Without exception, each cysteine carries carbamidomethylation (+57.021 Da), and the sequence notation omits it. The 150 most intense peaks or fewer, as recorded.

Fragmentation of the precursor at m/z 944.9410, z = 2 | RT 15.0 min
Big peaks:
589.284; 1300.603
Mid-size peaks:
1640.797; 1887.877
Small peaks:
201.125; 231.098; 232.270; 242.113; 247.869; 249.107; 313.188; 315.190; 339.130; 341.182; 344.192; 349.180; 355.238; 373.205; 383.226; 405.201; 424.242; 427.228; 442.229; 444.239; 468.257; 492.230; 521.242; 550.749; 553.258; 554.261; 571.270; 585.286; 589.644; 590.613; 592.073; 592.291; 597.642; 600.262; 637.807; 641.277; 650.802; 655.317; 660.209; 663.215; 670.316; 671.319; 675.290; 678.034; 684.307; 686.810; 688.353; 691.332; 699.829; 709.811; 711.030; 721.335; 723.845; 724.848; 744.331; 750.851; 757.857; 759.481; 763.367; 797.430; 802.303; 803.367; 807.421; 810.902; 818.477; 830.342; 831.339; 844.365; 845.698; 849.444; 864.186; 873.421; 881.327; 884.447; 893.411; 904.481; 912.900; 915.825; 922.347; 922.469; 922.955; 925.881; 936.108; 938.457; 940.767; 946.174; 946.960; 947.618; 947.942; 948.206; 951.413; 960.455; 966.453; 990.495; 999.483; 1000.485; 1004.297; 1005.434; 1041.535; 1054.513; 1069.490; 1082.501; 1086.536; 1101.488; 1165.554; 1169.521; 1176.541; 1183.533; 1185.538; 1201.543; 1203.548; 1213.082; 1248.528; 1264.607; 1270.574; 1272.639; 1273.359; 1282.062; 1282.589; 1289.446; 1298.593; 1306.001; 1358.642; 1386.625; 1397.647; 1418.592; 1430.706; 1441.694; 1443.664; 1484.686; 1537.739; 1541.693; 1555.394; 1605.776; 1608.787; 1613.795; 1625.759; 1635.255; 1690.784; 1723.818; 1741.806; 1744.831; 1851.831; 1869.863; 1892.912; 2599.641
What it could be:
#1 VTTVASHTSDSDVPSGVTE, probability 99%
PTMs: none; Formula: C77H125N21O34; Matched intensity: 65%; Bond coverage: 12 of 18; From protein: Clusterin (CLU, P10909); Neutral mass: 1887.867 Da
Matched peaks:
  201.125 b2
  231.098 y2-H2O
  242.113 int PSG
  249.107 y2
  341.182 int VPSG
  373.205 int TTVA
  383.226 b4-H2O
  405.201 y4
  442.229 int PSGVT
  492.230 y5
  571.270 y6-H2O
  589.284 y6
  650.802 b13++
  688.353 y7
  797.430 b8
  803.367 y8
  884.447 b9
  999.483 b10
  1005.434 y10
  1183.533 b12-H2O
  1201.543 b12
  1282.589 b13-H2O
  1300.603 b13
  1397.647 b14
  1484.686 b15
  1541.693 b16
  1640.797 b17
  1723.818 b18-H2O
  1741.806 b18

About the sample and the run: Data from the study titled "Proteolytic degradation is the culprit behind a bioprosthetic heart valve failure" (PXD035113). The sample comes from Homo sapiens. The study asks which factors drive structural valve deterioration of bioprosthetic heart valves fixed with ethylene glycol diglycidyl ether (EGDE) instead of glutaraldehyde. Proteomes of EGDE-treated bioprosthetic valves explanted because of structural valve deterioration were compared with native aortic valves excised for calcific aortic valve disease. Peptides were generated by digestion with trypsin. Spectrometer: maXis.